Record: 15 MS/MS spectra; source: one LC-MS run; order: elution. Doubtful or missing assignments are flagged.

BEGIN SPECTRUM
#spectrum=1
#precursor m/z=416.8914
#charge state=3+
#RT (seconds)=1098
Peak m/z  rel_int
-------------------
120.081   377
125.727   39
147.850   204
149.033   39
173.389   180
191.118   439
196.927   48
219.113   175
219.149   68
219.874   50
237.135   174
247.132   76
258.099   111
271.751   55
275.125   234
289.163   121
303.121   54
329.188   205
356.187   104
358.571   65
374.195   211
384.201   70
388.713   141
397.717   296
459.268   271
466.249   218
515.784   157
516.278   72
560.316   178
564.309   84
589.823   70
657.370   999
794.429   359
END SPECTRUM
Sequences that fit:
* AFVHHPTGLGGR (prob. 0.99)
Formula: C56H85N19O14
Source protein: Acyl-CoA dehydrogenase (acdA2, A0A0D8FYM8)
Protein positions: 39-50
Taxon: Ferrimicrobium acidiphilum
Specificity: one end was not made by the enzyme
Explained peaks: {"y(7)": 657.370, "a(2)": 191.118, "imm. F": 120.081, "y(8)": 794.429, "y(8)^2": 397.717, "y(5)": 459.268, "internal-HH": 275.125, "y(9)^2": 466.249, "internal-VHH": 374.195, "y(7)^2": 329.188, "y(6)": 560.316, "b(2)": 219.113, "internal-VH": 237.135, "y(10)^2": 515.784, "y(8)-18^2": 388.713, "y(3)": 289.163, "internal-HH-28": 247.132, "internal-FVH": 384.201}

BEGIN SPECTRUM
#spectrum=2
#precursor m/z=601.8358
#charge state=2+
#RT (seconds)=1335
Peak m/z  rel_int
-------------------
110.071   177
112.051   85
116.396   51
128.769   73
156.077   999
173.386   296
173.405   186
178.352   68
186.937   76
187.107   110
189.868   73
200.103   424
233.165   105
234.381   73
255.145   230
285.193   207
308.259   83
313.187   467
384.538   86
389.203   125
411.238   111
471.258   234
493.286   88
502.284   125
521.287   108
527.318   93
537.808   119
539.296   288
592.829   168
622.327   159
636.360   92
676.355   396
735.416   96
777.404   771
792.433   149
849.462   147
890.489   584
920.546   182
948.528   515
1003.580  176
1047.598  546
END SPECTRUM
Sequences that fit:
* GAAILTHGAGVVH (prob. 0.99)
Formula: C53H87N17O15
Source protein: DNA-directed RNA polymerase subunit beta' (rpoC, A0A0D8FX28)
Protein positions: 1036-1048
Taxon: Ferrimicrobium acidiphilum
Specificity: one end was not made by the enzyme
Explained peaks: {"y(1)": 156.077, "y(8)": 777.404, "y(9)": 890.489, "b(12)": 1047.598, "b(11)": 948.528, "b(4)": 313.187, "b(3)": 200.103, "y(7)": 676.355, "y(6)": 539.296, "y(2)": 255.145, "a(4)": 285.193, "imm. H": 110.071, "y(10)": 1003.580, "p-18^2": 592.829, "b(9)": 792.433, "b(10)": 849.462, "y(8)^2": 389.203, "y(10)^2": 502.284, "y(11)^2": 537.808, "y(4)": 411.238, "b(6)": 527.318, "y(10)-18^2": 493.286}

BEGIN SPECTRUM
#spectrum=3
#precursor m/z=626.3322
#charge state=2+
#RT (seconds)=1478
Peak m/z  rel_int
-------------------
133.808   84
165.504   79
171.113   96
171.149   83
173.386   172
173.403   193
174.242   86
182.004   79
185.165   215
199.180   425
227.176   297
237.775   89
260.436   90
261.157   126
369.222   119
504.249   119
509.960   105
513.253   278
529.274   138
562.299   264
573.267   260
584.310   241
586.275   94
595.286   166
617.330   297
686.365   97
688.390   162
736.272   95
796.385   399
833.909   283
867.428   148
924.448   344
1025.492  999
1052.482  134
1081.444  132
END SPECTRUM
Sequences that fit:
* LLTGAGTYVDNK (prob. 0.90)
Formula: C55H90N14O19
Source protein: Carbon monoxide dehydrogenase large chain (cutL4, A0A0D8FQ56)
Protein positions: 18-29
Taxon: Ferrimicrobium acidiphilum
Specificity: one end was not made by the enzyme
Explained peaks: {"y(10)": 1025.492, "a(2)": 199.180, "y(7)": 796.385, "y(9)": 924.448, "b(2)": 227.176, "p-18^2": 617.330, "y(10)^2": 513.253, "y(8)": 867.428, "y(2)": 261.157, "y(10)-18^2": 504.249}

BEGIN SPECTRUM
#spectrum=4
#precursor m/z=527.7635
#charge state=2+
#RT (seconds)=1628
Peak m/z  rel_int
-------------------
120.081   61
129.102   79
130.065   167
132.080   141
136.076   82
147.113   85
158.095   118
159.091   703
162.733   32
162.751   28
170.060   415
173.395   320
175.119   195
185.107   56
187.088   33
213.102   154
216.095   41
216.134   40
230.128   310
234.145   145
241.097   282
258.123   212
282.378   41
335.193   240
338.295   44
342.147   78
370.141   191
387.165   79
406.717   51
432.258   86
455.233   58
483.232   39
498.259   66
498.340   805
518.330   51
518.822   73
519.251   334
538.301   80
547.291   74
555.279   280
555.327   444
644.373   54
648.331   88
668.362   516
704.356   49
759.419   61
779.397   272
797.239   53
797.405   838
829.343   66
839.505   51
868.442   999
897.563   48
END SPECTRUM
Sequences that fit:
* WAELGYTSK (prob. 0.99)
Formula: C49H71N11O15
Source protein: Bacterial extracellular solute-binding protein (FEAC_02050, A0A0D8FX36)
Protein positions: 332-340
Taxon: Ferrimicrobium acidiphilum
Specificity: one end was not made by the enzyme
Explained peaks: {"y(8)": 868.442, "y(7)": 797.405, "imm. W": 159.091, "y(6)": 668.362, "p-17^2": 519.251, "a(2)": 230.128, "y(5)": 555.279, "y(7)-18": 779.397, "y(3)": 335.193, "b(2)": 258.123, "y(2)": 234.145, "y(1)": 147.113, "imm. Y": 136.076, "b(3)": 387.165, "y(1)-18": 129.102, "y(4)": 498.259, "y(2)-18": 216.134}

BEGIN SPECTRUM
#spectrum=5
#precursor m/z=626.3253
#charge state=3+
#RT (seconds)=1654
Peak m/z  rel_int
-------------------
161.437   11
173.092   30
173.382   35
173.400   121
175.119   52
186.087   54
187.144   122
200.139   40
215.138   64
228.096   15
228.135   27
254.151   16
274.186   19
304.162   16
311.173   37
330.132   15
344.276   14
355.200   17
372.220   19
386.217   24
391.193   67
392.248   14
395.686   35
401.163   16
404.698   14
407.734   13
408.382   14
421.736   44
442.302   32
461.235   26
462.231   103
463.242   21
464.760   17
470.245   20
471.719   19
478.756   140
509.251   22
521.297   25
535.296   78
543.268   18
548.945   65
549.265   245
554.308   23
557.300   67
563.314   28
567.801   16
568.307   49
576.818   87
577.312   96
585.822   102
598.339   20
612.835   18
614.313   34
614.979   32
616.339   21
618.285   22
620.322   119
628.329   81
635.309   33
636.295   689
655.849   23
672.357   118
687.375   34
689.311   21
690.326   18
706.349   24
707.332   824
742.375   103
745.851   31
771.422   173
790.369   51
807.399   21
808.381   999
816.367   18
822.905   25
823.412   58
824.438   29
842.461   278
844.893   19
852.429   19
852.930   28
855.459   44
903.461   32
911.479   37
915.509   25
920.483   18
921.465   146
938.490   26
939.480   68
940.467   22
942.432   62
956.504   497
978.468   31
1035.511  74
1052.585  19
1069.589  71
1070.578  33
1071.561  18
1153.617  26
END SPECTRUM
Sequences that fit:
* TIKVDDVANLTASSASQ[Deamidated]R (prob. 0.99)
Formula: C77H133N23O31
Source protein: non-specific serine/threonine protein kinase (spk1, A0A0D8FWM5)
Protein positions: 376-393
Taxon: Ferrimicrobium acidiphilum
Explained peaks: {"y(8)": 808.381, "y(7)": 707.332, "y(6)": 636.295, "b(9)": 956.504, "b(8)": 842.461, "y(5)": 549.265, "b(7)": 771.422, "y(9)": 921.465, "b(9)^2": 478.756, "a(2)": 187.144, "p-18^3": 620.322, "b(6)": 672.357, "y(4)": 462.231, "b(11)^2": 585.822, "b(11)-17^2": 577.312, "b(11)-18^2": 576.818, "b(10)^2": 535.296, "y(10)": 1035.511, "b(10)": 1069.589, "b(9)-17": 939.480, "y(3)": 391.193, "b(2)": 215.138, "y(16)-17^2": 823.412, "internal-AN": 186.087, "y(1)": 175.119, "y(8)-18": 790.369, "b(8)^2": 421.736, "internal-NL-28": 200.139, "y(8)-18^2": 395.686, "b(4)": 442.302, "y(9)-18": 903.461, "internal-TA": 173.092, "internal-NL": 228.135, "y(9)^2": 461.235, "b(9)-18": 938.490, "b(11)-17": 1153.617, "y(16)-18^2": 822.905, "b(7)^2": 386.217, "b(13)-18^2": 655.849, "y(10)-18^2": 509.251, "y(6)-18": 618.285, "b(9)-17^2": 470.245, "y(2)": 304.162, "internal-VDD": 330.132, "y(8)^2": 404.698}

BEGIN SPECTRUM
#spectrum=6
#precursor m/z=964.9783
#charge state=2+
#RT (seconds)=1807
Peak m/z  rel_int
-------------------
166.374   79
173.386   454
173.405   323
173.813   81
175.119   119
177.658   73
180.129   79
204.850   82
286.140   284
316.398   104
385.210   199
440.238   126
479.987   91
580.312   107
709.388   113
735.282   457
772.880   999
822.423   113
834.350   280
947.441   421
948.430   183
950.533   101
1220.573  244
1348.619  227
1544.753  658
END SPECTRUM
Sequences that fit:
* VGEVPVGASSVLVGC[Trioxidation]SAGHR (prob. 0.40)
Explained peaks: {"y(16)^2": 772.880, "y(16)": 1544.753, "y(7)": 735.282, "y(9)": 947.441, "b(3)": 286.140, "y(8)": 834.350, "y(12)": 1220.573, "y(14)": 1348.619, "b(4)": 385.210, "y(4)": 440.238, "y(1)": 175.119, "b(8)": 709.388, "y(17)^2": 822.423}

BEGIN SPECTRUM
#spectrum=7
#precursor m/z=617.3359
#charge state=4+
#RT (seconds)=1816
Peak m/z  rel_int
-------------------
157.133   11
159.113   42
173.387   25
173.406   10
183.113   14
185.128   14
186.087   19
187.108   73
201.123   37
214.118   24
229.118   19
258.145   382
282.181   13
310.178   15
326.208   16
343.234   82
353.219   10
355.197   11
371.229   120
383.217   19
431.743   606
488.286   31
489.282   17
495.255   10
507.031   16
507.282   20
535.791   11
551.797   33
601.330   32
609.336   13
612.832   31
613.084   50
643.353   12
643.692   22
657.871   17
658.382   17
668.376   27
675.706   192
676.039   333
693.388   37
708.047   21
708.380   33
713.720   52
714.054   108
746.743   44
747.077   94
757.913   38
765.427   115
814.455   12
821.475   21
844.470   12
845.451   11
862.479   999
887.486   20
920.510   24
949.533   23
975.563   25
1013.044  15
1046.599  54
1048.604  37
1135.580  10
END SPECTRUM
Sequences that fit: not identified

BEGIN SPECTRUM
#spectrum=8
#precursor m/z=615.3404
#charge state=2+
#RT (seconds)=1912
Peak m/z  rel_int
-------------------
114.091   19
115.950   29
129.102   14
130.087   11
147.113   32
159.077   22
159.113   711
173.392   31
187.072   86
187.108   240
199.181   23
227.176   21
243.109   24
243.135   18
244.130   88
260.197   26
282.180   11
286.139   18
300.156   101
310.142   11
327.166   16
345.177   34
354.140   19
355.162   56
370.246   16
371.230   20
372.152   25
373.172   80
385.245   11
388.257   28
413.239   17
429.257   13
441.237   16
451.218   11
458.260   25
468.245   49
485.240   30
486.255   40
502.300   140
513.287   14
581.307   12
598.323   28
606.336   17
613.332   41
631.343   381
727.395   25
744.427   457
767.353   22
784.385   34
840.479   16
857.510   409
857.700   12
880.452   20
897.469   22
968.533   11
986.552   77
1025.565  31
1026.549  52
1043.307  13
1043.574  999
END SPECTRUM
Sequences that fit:
* SVGELIQ[Deamidated]NQLK (prob. 0.99)
Formula: C53H92N14O19
Source protein: DNA-directed RNA polymerase subunit beta (rpoB, A0A0D8FWV3)
Protein positions: 345-355
Taxon: Ferrimicrobium acidiphilum
Explained peaks: {"y(9)": 1043.574, "a(2)": 159.113, "y(6)": 744.427, "y(7)": 857.510, "y(5)": 631.343, "b(2)": 187.108, "y(4)": 502.300, "internal-GEL": 300.156, "b(3)": 244.130, "internal-GE": 187.072, "b(4)": 373.172, "y(8)": 986.552, "b(4)-18": 355.162, "y(9)-17": 1026.549, "b(5)-18": 468.245, "b(5)": 486.255, "a(4)": 345.177, "y(1)": 147.113, "y(9)-18": 1025.565, "internal-IQ[Deamidated]NQ": 485.240, "y(3)": 388.257, "y(2)": 260.197, "y(6)-17": 727.395, "a(5)": 458.260, "internal-Q[Deamidated]NQ": 372.152, "internal-NQ": 243.109, "internal-LI-28": 199.181, "internal-GE-28": 159.077, "internal-LI": 227.176, "y(3)-17": 371.230, "internal-VGE": 286.139, "internal-EL": 243.135, "internal-GELI": 413.239, "p-18^2": 606.336, "y(3)-18": 370.246, "y(7)-17": 840.479, "y(1)-18": 129.102, "y(9)-18^2": 513.287, "y(7)^2": 429.257, "y(1)-17": 130.087}

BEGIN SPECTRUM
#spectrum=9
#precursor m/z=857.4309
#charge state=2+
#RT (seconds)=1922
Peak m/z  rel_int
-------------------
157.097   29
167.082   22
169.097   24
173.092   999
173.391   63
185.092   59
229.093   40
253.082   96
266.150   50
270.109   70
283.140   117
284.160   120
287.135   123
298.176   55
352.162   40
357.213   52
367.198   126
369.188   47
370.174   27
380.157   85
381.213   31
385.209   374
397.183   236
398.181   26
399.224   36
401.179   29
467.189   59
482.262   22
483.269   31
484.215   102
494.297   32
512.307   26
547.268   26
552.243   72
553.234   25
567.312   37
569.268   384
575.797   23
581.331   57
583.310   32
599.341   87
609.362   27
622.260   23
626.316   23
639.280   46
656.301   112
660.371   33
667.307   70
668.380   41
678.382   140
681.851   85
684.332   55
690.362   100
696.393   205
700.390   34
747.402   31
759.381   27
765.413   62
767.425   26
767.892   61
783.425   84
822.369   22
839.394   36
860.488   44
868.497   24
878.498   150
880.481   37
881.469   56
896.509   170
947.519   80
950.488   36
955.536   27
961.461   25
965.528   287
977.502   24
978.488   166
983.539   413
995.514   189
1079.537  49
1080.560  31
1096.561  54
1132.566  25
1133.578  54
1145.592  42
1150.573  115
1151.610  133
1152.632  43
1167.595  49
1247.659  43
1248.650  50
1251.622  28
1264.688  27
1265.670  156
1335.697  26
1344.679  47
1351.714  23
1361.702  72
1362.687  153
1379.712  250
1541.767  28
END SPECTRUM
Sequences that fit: not identified

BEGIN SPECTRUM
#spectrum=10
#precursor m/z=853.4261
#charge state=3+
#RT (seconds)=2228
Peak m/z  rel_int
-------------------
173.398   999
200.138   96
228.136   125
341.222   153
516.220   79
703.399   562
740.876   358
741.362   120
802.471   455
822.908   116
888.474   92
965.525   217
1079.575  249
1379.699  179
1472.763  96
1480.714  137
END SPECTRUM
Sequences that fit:
* NLLTSESVAYTN[Deamidated]GQNYVN[Deamidated]ATGLVK (prob. 0.80)
* NLLTSESVAYTNGQ[Deamidated]NYVN[Deamidated]ATGLVK (prob. 0.05)
The peaks do not settle the modification site.
Source protein: Type II secretion system protein G (epsG, A0A0D8FU61)
Protein positions: 57-80
Taxon: Ferrimicrobium acidiphilum
Explained peaks (first sequence): {"y(7)": 703.399, "y(8)": 802.471, "y(14)^2": 740.876, "y(10)": 1079.575, "y(9)": 965.525, "y(13)": 1379.699, "b(3)": 341.222, "y(14)": 1480.714, "b(2)": 228.136, "a(2)": 200.138}

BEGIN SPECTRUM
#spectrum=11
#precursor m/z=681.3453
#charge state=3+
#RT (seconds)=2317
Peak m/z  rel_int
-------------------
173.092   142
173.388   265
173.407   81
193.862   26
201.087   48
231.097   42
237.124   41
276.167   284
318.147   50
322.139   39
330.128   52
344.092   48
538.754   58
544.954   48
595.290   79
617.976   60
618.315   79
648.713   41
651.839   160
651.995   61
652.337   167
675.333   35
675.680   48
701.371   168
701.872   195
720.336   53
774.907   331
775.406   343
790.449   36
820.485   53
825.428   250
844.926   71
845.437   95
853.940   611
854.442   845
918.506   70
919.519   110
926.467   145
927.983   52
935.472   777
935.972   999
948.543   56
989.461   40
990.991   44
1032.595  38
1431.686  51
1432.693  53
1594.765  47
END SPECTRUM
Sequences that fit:
* ATYGTFVILAEEAERN[Deamidated]TR (prob. 0.98)
Formula: C89H140N24O31
Source protein: Neutral endopeptidase (pepO, A0A0D8FS07)
Protein positions: 41-58
Taxon: Ferrimicrobium acidiphilum
Explained peaks: {"y(16)^2 13C": 935.972, "y(15)^2 13C": 854.442, "y(16)^2": 935.472, "y(15)^2": 853.940, "y(13)^2 13C": 775.406, "y(13)^2": 774.907, "y(2)": 276.167, "y(14)^2": 825.428, "y(12)^2 13C": 701.872, "y(12)^2": 701.371, "y(11)^2 13C": 652.337, "y(11)^2": 651.839, "y(16)-18^2": 926.467, "b(2)": 173.092, "y(15)-17^2": 845.437, "y(10)^2": 595.290, "y(15)-18^2": 844.926, "y(9)^2": 538.754, "internal-AEE": 330.128, "b(3)-18": 318.147, "internal-AE": 201.087, "p-17^3": 675.680, "internal-TYG": 322.139, "p-18^3": 675.333}

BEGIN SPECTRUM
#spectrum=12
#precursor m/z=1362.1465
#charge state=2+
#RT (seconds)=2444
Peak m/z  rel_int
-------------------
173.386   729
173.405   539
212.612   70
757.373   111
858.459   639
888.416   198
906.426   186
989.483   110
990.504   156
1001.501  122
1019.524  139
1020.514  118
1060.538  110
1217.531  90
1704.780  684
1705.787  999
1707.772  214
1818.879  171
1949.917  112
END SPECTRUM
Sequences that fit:
* TTDVTGSIMLPEGTEMAMPGDN[Deamidated]ITIK (prob. 0.50)
Explained peaks: {"y(16) 13C": 1705.787, "y(16)": 1704.780, "y(8)": 858.459, "b(9)-18": 888.416, "b(9)": 906.426, "b(10)": 1019.524, "b(10)-18": 1001.501, "b(8)-18": 757.373, "y(10)": 1060.538}

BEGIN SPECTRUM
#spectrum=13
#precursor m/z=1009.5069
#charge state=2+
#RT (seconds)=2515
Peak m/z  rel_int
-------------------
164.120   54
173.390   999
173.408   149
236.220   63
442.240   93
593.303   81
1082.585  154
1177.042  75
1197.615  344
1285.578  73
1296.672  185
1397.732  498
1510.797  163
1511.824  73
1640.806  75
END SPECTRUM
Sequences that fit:
* YGGTEITVDGEDLLILN[Ammonia-loss]GR (prob. 0.35)
Explained peaks: {"y(13)": 1397.732, "y(11)": 1197.615, "y(12)": 1296.672, "y(14)": 1510.797, "y(10)": 1082.585, "y(4)": 442.240}

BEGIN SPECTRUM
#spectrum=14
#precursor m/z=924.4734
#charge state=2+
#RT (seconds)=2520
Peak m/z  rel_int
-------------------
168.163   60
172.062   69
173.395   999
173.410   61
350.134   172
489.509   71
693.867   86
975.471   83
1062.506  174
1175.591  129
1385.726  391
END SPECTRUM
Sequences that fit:
* YGQ[Deamidated]IPLLSQ[Deamidated]QIEEATR (prob. 0.50)
* YGQ[Deamidated]IPLLSQQ[Deamidated]IEEATR (prob. 0.40)
The peaks do not settle the modification site.
Source protein: Chaperone protein ClpB (clpB, A0A0D8FVV8)
Protein positions: 491-506
Taxon: Ferrimicrobium acidiphilum
Explained peaks (first sequence): {"y(12)": 1385.726, "y(9)": 1062.506, "b(3)": 350.134, "y(10)": 1175.591, "y(8)": 975.471}

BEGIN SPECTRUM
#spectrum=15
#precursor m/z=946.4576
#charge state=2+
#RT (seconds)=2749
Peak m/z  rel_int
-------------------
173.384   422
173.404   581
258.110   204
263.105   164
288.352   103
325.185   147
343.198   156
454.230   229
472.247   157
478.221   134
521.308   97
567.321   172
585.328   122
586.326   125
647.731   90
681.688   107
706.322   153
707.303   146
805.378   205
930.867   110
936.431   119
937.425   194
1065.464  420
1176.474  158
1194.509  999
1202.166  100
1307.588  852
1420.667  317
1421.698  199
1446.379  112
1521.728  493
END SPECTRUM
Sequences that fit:
* EGAITLIEQ[Deamidated]MVNDSQSR (prob. 0.65)
* EGAITLIEQMVNDSQ[Deamidated]SR (prob. 0.25)
The peaks do not settle the modification site.
Source protein: Cell wall synthesis protein Wag31 (FEAC_18950, A0A0D8FTG4)
Protein positions: 556-572
Taxon: Ferrimicrobium acidiphilum
Explained peaks (first sequence): {"y(10)": 1194.509, "y(11)": 1307.588, "y(13)": 1521.728, "y(9)": 1065.464, "y(12)": 1420.667, "b(5)-18": 454.230, "y(7)": 805.378, "b(3)": 258.110, "b(6)-18": 567.321, "y(10)-18": 1176.474, "b(5)": 472.247, "internal-GAIT": 343.198, "y(6)": 706.322, "b(6)": 585.328, "y(8)": 936.431}

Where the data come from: Sample source (organism): Ferrimicrobium acidiphilum DSM 19497. Conditions of this sample: run type: fraction series; strain: DSM 19497; material: cells; fraction: basic reverse phase fraction 09. The digest was prepared with trypsin. These are HCD spectra acquired on Orbitrap Fusion.